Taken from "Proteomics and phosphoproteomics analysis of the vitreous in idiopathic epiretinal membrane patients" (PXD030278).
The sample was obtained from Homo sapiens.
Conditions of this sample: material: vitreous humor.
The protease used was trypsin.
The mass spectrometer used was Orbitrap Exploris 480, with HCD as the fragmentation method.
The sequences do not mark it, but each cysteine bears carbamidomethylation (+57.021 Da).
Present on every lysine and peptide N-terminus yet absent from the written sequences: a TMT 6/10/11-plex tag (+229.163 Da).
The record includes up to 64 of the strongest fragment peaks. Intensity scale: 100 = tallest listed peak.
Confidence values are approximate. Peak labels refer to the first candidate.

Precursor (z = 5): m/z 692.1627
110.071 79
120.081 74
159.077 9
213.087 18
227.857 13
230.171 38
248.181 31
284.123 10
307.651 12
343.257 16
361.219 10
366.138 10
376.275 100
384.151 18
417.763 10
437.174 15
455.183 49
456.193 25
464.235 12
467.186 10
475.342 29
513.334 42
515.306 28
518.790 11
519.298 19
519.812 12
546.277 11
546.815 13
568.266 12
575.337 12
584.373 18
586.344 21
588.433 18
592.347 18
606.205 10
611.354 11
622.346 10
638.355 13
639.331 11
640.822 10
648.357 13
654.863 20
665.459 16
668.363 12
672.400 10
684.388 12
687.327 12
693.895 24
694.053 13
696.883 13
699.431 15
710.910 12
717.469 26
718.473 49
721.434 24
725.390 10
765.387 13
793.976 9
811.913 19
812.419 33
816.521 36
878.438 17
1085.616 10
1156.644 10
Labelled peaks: {"y1": 376.275, "imm H": 110.071, "y2": 513.334, "whole tag": 230.171, "b14 2+ isotope": 812.419, "b3": 515.306, "y4": 721.434, "b4": 586.344, "b14 2+": 811.913, "y3": 584.373, "b5": 699.431, "b11-H2O 2+": 638.355, "b12 2+": 696.883, "y8 2+": 575.337, "y11 2+": 710.910, "y7 2+": 518.790, "internal-PN[+0.9840]A": 284.123, "b9": 1085.616, "y5 2+": 417.763, "y4 2+": 361.219, "internal-HVDD": 467.186, "b10": 1156.644}
Top hit: VADALTN[+0.9840]AVAHVDDMPN[+0.9840]ALSALSDLHAHK [85%]; alternatively VADALTN[+0.9840]AVAHVDDMPNALSALSDLHAHK with an M+1 precursor [10%]
PTMs: deamidation on N7 and deamidation on N17
Calculated monoisotopic mass: 3455.7761 Da